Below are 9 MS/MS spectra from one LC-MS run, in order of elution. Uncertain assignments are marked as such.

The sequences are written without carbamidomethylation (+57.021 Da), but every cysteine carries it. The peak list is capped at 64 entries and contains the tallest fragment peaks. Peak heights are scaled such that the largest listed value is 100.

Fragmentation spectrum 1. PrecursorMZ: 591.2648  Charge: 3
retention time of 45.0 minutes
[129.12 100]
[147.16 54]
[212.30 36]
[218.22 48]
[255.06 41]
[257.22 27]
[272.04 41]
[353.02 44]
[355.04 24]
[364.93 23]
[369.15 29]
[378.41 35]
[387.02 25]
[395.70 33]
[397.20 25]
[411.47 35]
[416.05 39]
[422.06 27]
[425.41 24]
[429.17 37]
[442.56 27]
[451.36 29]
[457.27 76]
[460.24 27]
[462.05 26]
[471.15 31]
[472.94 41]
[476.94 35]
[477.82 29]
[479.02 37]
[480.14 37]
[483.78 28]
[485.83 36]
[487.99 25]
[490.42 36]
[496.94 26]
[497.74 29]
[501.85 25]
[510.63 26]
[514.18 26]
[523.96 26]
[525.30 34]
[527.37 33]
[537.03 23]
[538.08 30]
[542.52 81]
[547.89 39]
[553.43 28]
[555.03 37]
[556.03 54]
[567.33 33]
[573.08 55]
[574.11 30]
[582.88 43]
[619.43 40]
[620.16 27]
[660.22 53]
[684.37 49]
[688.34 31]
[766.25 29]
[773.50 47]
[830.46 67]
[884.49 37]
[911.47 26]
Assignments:
147.16  y1 +K
218.22  y2 +A
462.05  y4 +ED
257.22  b2 +KK
773.50  b6
129.12  y1-H2O or b2^2
451.36  b7^2 or y8-H3PO4^2
Match: KKEEEEQLS[+79.9663]EEDAK (99%)
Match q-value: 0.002 | From protein: 26S proteasome regulatory subunit RPN1 (RPN1, P38764) | Protein positions: 31-44

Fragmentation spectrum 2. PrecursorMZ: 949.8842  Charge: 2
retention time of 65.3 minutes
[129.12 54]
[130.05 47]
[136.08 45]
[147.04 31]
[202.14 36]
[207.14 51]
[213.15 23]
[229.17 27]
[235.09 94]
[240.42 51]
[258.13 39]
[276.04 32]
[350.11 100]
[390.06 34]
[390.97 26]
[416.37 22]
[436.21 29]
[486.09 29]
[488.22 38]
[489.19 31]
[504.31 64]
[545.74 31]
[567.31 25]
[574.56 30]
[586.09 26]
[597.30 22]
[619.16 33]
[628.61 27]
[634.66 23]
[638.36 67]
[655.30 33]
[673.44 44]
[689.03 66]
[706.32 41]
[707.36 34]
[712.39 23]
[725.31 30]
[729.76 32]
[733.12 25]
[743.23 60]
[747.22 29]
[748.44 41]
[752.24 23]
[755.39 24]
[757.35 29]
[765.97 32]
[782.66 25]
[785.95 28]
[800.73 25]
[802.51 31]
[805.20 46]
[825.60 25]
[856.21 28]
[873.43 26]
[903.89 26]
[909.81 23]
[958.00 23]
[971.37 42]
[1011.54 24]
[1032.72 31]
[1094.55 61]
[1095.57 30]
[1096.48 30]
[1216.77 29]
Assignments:
147.04  y1 +K
504.31  y4 +DLE
1094.55  y9
202.14  b2 +SN
436.21  b4 +PH
638.36  b6 +DS
805.20  b7 +S[+79.9663]
129.12  y1-H2O
971.37  b9-H2O
800.73  y13^2 or y14-H3PO4^2
136.08  imm Y
1095.57  y9 13C
Match: SNPHDSS[+79.9663]PSYQDDLEK (90%)
From protein: Epsin-2 (ENT2, Q05785) | Protein positions: 167-182

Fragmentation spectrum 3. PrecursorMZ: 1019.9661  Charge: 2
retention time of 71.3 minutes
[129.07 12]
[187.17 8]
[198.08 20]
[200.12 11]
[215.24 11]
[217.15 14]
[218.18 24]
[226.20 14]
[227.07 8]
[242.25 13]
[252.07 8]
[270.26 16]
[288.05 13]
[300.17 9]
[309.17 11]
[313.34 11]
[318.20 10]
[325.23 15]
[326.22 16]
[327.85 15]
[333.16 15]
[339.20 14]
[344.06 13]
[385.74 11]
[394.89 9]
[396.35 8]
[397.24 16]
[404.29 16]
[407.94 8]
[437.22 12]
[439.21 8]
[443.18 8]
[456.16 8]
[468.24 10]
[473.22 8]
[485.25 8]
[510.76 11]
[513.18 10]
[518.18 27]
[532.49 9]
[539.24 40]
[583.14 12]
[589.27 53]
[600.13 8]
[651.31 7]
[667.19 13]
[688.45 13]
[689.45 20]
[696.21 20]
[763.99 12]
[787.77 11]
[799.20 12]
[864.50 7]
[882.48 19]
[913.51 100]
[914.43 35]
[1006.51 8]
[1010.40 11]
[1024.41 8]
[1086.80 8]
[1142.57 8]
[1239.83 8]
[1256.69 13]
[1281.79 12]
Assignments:
218.18  y2 +AK
333.16  y3 +D
404.29  y4 +A
518.18  y5 +N
589.27  y6 +A
688.45  y7 +V
913.51  y9 +PQ
1142.57  y11 +TQ
1256.69  y12 +N
288.05  b3 +TSV
129.07  y1-H2O
200.12  y2-H2O
1024.41  y10-NH3
270.26  b3-H2O
437.22  b4-H2O
914.43  y9 13C
Match: TSVS[+79.9663]EAQNTQPQVANADAK (70%); else TS[+79.9663]VSEAQNTQPQVANADAK (20%); else T[+79.9663]SVSEAQNTQPQVANADAK (5%)
From protein: Negative regulator of sporulation MDS3 (MDS3, P53094) | Protein positions: 636-654

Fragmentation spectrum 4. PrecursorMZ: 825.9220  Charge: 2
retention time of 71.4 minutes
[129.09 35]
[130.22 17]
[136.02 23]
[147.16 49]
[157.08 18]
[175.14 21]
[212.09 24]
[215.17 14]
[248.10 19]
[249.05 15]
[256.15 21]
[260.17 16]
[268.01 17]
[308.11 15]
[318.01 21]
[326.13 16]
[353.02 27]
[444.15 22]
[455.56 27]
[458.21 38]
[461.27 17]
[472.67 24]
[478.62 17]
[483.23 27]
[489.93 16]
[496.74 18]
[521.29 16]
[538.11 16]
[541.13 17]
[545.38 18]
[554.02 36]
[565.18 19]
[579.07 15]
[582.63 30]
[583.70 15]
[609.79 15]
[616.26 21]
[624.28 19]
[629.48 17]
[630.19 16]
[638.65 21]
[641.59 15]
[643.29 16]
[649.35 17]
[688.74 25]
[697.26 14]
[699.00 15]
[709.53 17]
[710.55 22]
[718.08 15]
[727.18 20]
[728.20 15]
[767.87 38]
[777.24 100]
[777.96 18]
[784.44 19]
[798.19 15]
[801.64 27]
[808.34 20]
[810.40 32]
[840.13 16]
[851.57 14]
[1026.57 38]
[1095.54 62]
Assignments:
147.16  y1 +K
260.17  y2 +L
458.21  y4 +PT
256.15  b2 +VR
483.23  b4 +NI
582.63  b5 +V
810.40  b7 +NN
1026.57  b9 +TD
129.09  y1-H2O
353.02  b3-NH3
565.18  b5-NH3
1095.54  b10-H3PO4
777.24  parent-H3PO4^2
583.70  b5 13C
Match: VRNIVNNTDS[+79.9663]PTLK (90%); else VRNIVNNT[+79.9663]DSPTLK (5%)
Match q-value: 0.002 | From protein: Guanine nucleotide exchange factor LTE1 (LTE1, P07866) | Protein positions: 680-693

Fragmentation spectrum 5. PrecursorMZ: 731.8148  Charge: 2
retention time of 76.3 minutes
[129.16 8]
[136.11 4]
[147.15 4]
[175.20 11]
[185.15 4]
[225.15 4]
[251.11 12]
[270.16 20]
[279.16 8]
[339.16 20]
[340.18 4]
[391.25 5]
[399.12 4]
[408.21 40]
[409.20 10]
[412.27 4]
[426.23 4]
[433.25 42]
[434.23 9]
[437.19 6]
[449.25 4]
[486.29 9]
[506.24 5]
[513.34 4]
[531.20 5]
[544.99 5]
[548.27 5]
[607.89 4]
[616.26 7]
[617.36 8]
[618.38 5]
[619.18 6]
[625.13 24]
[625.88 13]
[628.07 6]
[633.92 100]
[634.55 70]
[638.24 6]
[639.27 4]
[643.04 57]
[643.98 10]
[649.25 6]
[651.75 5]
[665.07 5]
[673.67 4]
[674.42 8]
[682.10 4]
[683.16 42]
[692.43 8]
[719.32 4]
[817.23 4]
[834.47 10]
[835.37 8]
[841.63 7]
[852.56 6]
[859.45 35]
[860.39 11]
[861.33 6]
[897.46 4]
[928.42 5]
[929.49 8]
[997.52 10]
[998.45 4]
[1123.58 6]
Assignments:
175.20  y1 +R
433.25  y4 +SGN
548.27  y5 +D
649.25  y6 +T
859.45  y8 +PL
270.16  b2 +RL
437.19  b3 +S[+79.9663]
531.20  y5-NH3
928.42  y9-H3PO4
339.16  b3-H3PO4
506.24  b4-H3PO4
817.23  b7-H3PO4
897.46  b7-H2O
129.16  a1
683.16  parent-H3PO4^2
434.23  y4 13C
860.39  y8 13C
Match: RLS[+79.9663]S[+79.9663]PLTDSGNR (98%)
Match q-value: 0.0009 | From protein: tRNA (uracil(54)-C(5))-methyltransferase (TRM2, P33753) | Protein positions: 90-101

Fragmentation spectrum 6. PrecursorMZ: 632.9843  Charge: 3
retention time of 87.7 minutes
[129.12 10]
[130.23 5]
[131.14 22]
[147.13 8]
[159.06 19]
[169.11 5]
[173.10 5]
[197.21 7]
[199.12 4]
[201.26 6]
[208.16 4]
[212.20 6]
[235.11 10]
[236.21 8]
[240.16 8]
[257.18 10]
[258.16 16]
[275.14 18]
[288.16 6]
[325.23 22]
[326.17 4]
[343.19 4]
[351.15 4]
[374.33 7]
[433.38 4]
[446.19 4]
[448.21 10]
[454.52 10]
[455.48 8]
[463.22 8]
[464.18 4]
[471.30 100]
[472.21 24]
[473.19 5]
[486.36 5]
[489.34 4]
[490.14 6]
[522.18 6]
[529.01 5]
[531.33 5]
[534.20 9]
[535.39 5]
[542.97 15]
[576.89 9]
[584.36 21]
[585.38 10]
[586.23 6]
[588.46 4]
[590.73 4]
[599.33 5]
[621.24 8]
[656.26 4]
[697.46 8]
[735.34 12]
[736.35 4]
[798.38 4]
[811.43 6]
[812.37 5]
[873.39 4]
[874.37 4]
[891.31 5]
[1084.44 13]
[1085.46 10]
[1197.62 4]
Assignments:
147.13  y1 +K
275.14  y2 +Q
374.33  y3 +V
471.30  y4 +P
584.36  y5 +I
697.46  y6 +L
811.43  y7 +N
159.06  b2 +SA
288.16  b3 +E
522.18  b5 +PH
621.24  b6 +V
735.34  b7 +N
129.12  y1-H2O
257.18  y2-H2O
258.16  y2-NH3
489.34  y9-H3PO4^2
891.31  b9-H3PO4
446.19  b9-H3PO4^2
131.14  a2
472.21  y4 13C
585.38  y5 13C
736.35  b7 13C
Match: SAEPHVNSS[+79.9663]PNLIPVQK (90%); else SAEPHVNS[+79.9663]SPNLIPVQK (10%)
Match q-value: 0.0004 | From protein: RNA-binding protein VTS1 (VTS1, Q08831) | Protein positions: 311-327

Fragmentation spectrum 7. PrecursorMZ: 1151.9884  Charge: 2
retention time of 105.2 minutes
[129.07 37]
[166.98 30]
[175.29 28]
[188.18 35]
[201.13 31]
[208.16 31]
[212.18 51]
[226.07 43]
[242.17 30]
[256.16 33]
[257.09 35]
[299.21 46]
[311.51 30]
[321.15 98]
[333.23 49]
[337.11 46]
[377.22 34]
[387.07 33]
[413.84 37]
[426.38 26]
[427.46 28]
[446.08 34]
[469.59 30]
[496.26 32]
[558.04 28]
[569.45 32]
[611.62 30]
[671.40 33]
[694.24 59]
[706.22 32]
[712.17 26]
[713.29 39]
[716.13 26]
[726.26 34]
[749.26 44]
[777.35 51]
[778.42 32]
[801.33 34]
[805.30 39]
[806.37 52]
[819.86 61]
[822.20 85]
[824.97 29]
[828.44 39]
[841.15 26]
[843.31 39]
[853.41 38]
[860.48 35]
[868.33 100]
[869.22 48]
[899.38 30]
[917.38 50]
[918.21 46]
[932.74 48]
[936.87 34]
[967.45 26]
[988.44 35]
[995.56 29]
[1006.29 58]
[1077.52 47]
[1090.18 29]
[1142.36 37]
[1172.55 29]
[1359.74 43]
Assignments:
321.15  y3 +SSK
694.24  y6 +EED
822.20  y7 +Q
1006.29  y9 +AI
1077.52  y10 +A
1359.74  y13 +PNA
777.35  b7
129.07  y1-H2O
995.56  y19-H3PO4^2
188.18  a2
778.42  b7 13C
Match: NTSS[+79.9663]PPIS[+79.9663]PNAAAIQEEDSSK (60%); else NT[+79.9663]SSPPIS[+79.9663]PNAAAIQEEDSSK (15%); else NTS[+79.9663]SPPIS[+79.9663]PNAAAIQEEDSSK (15%)
From protein: Protein PEA2 (PEA2, P40091) | Protein positions: 223-243

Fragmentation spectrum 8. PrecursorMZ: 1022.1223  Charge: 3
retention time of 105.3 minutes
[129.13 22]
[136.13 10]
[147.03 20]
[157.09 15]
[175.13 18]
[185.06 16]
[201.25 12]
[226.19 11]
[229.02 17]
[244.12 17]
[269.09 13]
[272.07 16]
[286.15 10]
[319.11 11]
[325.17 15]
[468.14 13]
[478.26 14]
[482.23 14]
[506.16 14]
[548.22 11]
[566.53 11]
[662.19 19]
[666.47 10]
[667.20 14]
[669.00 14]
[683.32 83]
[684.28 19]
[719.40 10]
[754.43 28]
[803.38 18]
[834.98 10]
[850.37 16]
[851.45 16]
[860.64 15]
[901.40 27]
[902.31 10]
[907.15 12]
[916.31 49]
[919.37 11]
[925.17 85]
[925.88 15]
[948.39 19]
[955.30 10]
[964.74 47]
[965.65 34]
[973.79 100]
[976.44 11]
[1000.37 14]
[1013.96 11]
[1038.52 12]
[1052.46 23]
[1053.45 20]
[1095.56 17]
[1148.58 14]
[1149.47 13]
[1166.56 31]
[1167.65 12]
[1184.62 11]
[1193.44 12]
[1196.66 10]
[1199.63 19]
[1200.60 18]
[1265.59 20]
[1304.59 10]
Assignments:
147.03  y1 +K
548.22  y5
662.19  y6 +N
850.37  y8 +ST
1052.46  y10 +SD
1199.63  y11 +F
901.40  y16^2
185.06  b2 +LA
272.07  b3 +S
129.13  y1-H2O
948.39  y9-NH3
325.17  b4-H2O
1166.56  b12-H3PO4
157.09  a2
244.12  a3
1167.65  b12-H3PO4 13C
1200.60  y11 13C
Match: LASASS[+79.9663]SLTHNDLMNNEFSDSTNNSSLK (30%); else LASAS[+79.9663]SSLTHNDLMNNEFSDSTNNSSLK (30%); else LASASSS[+79.9663]LTHNDLMNNEFSDSTNNSSLK (15%); else LAS[+79.9663]ASSSLTHNDLMNNEFSDSTNNSSLK (10%)
From protein: Suppressor of yeast profilin deletion (SYP1, P25623) | Protein positions: 306-333

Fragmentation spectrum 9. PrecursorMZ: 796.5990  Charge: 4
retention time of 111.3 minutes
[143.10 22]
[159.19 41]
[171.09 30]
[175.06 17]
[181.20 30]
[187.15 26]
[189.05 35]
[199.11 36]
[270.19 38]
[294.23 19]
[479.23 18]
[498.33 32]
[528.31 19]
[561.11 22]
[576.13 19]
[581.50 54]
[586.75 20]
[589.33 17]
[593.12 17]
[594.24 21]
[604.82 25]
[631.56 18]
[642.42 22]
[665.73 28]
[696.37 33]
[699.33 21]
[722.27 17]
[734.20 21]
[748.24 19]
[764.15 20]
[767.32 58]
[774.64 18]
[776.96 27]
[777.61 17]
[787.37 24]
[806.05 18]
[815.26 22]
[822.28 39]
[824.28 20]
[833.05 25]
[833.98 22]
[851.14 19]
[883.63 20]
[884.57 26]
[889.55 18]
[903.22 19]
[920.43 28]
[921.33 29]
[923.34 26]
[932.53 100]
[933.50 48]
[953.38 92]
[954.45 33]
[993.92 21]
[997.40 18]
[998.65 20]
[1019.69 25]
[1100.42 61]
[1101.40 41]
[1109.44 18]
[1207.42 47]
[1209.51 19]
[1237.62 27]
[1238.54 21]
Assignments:
175.06  y1 +R
696.37  y5
767.32  y6 +A
953.38  y7 +W
1100.42  y8 +F
1237.62  y9 +H
776.96  y12^2 +ADE
932.53  y15^2 +PTI
189.05  b2 +ST
1207.42  b11
171.09  b2-H2O
270.19  b3-H2O
1109.44  b11-H3PO4
993.92  b19-H3PO4^2
159.19  imm W
954.45  y7 13C
1101.40  y8 13C
1238.54  y9 13C
Match: STVSANHS[+79.9663]NNDIPTIADEHFWADNYER (60%); else STVS[+79.9663]ANHSNNDIPTIADEHFWADNYER (30%)
From protein: Condensin complex subunit 2 (BRN1, P38170) | Protein positions: 541-567

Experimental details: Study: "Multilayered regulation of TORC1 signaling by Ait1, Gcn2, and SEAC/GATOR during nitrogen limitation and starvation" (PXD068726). The analysed material came from Saccharomyces cerevisiae. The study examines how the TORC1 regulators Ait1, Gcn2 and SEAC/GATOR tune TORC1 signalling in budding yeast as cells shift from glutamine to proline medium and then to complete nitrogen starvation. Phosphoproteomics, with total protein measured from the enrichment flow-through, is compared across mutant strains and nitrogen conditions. The proteins had been digested by trypsin. Spectrometer: Orbitrap Fusion Lumos. Fragment masses are of low resolution, good to about 0.5 m/z.